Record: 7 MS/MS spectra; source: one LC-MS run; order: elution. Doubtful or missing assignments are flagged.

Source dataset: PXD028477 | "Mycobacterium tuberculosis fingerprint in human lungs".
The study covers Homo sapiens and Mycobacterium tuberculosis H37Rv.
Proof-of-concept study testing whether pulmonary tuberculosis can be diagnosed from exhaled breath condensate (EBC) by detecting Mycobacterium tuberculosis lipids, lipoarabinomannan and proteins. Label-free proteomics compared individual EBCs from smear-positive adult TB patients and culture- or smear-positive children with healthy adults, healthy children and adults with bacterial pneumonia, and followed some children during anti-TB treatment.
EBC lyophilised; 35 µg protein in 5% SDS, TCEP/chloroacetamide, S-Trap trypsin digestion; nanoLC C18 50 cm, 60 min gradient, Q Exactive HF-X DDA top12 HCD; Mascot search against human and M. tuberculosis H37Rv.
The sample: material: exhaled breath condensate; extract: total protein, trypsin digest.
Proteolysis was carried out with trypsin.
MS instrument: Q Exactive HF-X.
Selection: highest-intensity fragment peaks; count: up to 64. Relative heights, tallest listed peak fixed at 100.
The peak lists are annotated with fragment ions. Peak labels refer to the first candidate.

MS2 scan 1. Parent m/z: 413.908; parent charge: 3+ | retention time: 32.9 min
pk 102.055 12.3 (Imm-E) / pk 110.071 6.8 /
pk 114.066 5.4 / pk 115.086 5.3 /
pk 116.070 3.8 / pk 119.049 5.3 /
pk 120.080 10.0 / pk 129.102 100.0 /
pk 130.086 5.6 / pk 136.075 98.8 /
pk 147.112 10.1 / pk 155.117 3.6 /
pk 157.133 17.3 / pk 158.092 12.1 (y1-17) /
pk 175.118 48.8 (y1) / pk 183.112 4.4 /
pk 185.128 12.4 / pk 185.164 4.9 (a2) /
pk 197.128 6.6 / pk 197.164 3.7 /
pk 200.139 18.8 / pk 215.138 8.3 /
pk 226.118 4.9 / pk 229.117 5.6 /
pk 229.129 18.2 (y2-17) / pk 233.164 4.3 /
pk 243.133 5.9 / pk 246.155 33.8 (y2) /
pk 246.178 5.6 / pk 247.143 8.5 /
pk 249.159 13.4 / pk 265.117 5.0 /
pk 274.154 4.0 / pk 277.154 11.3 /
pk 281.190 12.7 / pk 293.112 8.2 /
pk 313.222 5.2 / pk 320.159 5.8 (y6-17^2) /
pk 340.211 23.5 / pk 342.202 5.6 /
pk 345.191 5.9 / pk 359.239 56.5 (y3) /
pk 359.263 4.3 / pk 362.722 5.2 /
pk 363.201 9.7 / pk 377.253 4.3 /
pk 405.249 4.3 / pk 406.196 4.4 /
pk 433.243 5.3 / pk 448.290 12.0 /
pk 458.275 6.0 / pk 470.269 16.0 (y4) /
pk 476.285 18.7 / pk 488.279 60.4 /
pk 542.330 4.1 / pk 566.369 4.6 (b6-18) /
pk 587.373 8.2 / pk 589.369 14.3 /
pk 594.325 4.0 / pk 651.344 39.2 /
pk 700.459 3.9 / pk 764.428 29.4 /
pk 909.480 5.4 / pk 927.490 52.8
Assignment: VIGVKSEGE[Dehydrated]IAR (long shot, 15%); or VIGVKS[Dehydrated]EGEIAR (long shot, 10%); or VIGVKSE[Dehydrated]GEIAR (long shot, 10%); or another sequence or form (likely, 65%)
These differ only in where the modification sits.
Measured neutral mass: 1238.702 Da

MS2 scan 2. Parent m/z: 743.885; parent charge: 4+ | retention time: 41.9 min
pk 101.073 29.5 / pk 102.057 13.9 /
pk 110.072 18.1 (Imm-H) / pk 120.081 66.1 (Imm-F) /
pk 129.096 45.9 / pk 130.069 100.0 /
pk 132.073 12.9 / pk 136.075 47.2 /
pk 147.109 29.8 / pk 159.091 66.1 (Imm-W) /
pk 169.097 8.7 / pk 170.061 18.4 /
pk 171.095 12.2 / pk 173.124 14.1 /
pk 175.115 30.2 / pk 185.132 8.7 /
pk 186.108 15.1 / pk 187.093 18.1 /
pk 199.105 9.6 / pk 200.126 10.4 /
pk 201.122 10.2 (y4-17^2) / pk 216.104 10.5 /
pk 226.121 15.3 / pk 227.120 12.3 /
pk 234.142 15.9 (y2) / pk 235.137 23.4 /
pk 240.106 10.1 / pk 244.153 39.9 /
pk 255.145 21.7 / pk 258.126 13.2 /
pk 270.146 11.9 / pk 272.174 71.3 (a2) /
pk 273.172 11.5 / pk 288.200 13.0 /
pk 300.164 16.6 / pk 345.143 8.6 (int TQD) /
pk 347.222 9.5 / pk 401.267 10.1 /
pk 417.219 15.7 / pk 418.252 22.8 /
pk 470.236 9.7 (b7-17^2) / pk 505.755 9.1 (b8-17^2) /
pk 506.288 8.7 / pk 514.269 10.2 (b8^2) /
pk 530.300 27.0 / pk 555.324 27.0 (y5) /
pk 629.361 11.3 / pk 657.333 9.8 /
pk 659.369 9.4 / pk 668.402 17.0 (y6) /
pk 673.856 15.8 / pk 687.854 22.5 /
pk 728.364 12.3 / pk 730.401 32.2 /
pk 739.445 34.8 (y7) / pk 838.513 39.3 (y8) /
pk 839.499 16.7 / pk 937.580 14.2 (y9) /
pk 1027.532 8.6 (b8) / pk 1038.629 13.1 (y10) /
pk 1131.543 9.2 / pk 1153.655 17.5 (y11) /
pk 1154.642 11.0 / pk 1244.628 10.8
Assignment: WITK[Carbamidomethyl]QQNAQGGFSSTQDTVVALHALSK (long shot, 35%); or another sequence or form (likely, 65%)
Measured neutral mass: 2971.511 Da

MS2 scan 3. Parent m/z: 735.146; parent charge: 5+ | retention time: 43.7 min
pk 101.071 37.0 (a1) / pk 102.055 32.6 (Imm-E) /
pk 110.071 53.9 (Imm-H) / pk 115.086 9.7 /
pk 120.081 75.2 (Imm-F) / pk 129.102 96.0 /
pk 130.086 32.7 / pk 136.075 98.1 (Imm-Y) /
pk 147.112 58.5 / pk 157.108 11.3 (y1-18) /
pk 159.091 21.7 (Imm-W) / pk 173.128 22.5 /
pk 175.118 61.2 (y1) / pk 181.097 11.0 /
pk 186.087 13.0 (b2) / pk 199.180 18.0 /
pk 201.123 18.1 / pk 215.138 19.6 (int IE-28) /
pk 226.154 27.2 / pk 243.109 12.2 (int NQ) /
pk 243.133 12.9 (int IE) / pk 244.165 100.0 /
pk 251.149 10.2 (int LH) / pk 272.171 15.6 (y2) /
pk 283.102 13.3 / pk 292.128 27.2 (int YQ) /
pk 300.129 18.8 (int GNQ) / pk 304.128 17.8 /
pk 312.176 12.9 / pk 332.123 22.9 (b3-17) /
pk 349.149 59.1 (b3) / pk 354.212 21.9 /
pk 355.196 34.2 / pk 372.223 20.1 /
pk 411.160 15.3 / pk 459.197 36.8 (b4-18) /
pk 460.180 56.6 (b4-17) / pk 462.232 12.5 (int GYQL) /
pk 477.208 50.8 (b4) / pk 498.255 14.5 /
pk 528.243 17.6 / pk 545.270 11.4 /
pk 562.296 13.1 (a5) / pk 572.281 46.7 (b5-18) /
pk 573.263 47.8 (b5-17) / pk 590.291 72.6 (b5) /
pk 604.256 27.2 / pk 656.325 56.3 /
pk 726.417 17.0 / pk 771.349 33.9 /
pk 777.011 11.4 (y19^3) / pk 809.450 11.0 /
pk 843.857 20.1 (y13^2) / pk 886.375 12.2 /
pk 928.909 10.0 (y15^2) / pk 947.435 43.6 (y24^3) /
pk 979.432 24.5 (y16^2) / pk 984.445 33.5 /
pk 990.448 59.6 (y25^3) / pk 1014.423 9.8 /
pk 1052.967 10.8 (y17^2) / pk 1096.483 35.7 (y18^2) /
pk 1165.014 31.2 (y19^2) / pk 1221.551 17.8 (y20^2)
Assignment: QGYQLIEGNQVLHSFTAVC[Carbamidomethyl]QDDGTWH[Carbamidomethyl]RAMPR (toss-up, 55%); or QGYQLIEGNQVLHSFTAVC[Carbamidomethyl]QD[Carbamidomethyl]DGTWHRAMPR (long shot, 5%); or QGYQLIEGNQVLHSFTAVC[Carbamidomethyl]QDD[Carbamidomethyl]GTWHRAMPR (long shot, 5%); or another sequence or form (long shot, 35%)
These differ only in where the modification sits.
Measured neutral mass: 3670.694 Da

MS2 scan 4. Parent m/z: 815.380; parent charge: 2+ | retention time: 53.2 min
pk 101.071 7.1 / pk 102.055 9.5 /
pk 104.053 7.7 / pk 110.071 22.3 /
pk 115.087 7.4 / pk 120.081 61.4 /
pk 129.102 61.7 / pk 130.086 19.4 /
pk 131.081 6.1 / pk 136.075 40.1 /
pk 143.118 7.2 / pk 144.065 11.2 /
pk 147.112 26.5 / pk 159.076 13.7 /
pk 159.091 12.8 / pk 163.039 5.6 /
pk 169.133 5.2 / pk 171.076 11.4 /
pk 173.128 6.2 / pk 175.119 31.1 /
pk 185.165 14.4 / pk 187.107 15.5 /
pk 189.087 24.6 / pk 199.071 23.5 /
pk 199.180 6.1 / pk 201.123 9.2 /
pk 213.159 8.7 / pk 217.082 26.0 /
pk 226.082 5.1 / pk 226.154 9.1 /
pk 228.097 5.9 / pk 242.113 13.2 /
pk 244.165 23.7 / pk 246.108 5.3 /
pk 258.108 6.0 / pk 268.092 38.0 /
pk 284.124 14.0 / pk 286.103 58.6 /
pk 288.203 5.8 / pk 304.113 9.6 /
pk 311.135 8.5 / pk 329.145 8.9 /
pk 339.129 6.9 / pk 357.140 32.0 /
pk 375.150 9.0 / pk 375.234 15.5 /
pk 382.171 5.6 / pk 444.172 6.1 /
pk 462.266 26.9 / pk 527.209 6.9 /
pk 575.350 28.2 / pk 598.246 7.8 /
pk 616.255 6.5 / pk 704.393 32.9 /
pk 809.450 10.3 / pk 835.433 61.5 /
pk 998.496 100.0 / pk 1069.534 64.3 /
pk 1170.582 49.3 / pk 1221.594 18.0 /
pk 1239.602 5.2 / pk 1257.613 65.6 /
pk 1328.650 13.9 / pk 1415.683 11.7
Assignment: not identified
Measured neutral mass: 1628.745 Da

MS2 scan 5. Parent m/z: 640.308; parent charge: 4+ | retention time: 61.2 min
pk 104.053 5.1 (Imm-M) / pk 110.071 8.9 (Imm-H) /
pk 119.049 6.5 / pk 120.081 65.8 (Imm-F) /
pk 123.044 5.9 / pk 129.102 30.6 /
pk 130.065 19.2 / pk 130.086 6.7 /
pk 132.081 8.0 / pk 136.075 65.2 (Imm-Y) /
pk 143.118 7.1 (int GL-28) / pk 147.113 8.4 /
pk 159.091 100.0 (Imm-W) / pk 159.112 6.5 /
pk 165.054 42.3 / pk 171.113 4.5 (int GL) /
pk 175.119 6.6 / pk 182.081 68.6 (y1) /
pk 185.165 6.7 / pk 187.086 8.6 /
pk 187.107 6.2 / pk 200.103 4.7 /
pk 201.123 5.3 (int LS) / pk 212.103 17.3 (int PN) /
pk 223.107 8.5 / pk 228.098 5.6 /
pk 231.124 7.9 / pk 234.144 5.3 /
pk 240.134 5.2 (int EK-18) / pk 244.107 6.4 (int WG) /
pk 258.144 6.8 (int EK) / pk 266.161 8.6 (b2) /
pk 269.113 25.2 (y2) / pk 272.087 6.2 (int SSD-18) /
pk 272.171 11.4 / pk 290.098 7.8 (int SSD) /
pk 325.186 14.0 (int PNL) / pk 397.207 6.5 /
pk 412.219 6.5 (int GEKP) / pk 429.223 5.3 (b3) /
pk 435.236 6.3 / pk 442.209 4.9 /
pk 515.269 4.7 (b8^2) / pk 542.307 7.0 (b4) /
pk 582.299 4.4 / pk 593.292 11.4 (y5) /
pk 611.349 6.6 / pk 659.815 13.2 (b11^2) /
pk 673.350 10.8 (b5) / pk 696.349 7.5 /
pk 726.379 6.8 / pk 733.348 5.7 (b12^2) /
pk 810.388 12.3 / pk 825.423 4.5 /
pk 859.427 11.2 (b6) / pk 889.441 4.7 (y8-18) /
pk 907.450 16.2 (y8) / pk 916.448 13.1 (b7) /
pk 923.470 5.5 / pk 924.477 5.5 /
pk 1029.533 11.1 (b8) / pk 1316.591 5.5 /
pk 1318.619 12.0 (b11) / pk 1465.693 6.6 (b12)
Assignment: KHYLMWGLSSDFWGEKPNLSY (near certain, 99%)
PTMs: none | Formula: C121H168N28O32S | Calculated mass: 2557.2100 Da | Measured neutral mass: 2557.203 Da | Specificity: one end was not made by the enzyme

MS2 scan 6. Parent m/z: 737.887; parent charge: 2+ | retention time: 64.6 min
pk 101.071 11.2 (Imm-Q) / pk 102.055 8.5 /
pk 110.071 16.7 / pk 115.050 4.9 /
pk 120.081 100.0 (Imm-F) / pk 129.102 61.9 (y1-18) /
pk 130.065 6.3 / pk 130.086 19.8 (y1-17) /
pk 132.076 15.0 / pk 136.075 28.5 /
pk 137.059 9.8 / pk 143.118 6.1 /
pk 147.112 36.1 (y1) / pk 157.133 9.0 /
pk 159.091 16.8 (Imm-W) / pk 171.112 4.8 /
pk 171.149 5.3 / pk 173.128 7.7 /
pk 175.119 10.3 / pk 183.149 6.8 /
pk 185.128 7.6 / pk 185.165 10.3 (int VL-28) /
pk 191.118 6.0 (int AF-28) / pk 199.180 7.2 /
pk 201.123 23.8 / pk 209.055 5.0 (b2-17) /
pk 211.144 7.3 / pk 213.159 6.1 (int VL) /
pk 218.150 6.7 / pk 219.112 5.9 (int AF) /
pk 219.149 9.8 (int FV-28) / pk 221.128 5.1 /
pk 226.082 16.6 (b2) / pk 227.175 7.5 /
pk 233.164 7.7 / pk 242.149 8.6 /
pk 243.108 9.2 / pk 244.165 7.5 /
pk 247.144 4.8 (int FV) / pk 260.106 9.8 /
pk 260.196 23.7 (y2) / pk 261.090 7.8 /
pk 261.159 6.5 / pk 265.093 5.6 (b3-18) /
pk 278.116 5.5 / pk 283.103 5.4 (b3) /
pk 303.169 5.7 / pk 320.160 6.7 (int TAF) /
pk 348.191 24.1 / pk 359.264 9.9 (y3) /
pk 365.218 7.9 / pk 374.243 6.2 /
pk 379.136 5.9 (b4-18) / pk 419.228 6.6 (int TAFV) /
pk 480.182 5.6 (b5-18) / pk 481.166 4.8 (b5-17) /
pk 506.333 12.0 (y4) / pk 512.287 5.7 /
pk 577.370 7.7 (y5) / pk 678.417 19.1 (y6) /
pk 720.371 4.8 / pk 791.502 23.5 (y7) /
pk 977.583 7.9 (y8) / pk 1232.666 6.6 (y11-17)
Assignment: N[Ammonia-loss]QGNTWLTAFVLK (long shot, 35%); or NQGN[Ammonia-loss]TWLTAFVLK (long shot, 20%); or NQ[Ammonia-loss]GNTWLTAFVLK (long shot, 15%); or another sequence or form (long shot, 30%)
These differ only in where the modification sits.
Measured neutral mass: 1473.759 Da

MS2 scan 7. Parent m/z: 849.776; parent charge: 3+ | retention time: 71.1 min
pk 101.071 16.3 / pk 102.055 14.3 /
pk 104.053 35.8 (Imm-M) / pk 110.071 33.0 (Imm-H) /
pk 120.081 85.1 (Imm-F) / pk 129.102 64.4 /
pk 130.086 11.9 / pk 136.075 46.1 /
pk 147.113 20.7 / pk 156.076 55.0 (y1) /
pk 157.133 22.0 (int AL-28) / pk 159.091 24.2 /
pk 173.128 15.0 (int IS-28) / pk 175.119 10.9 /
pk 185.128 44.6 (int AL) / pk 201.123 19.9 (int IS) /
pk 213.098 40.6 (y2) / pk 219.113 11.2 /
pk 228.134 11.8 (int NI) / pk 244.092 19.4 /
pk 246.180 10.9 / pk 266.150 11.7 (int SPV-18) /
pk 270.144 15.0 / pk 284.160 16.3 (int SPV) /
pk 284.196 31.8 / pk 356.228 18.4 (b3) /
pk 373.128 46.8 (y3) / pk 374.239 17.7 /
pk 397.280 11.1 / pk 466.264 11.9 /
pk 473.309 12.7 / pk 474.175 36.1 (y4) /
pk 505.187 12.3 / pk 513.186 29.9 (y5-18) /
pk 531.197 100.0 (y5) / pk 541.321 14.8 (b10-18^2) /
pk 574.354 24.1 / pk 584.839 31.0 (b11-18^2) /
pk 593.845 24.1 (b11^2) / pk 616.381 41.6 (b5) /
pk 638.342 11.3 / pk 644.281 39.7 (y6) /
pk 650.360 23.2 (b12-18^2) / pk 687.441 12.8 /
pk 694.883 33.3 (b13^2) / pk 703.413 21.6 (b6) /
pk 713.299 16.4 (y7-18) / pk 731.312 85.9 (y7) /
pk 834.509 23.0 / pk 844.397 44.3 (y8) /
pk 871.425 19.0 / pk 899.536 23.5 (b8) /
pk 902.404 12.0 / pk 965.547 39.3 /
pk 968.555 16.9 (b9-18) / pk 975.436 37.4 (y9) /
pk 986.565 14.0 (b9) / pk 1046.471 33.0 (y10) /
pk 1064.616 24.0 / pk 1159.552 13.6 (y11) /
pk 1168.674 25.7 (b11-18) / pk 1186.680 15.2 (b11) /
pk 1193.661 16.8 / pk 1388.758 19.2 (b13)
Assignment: KNIFISPVSISMALAMLSLGTC[Carbamidomethyl]GH (near certain, 99%)
PTMs: carbamidomethylation on C22 | Formula: C112H187N29O32S3 | Calculated mass: 2546.3059 Da | Measured neutral mass: 2546.306 Da | Specificity: one end was not made by the enzyme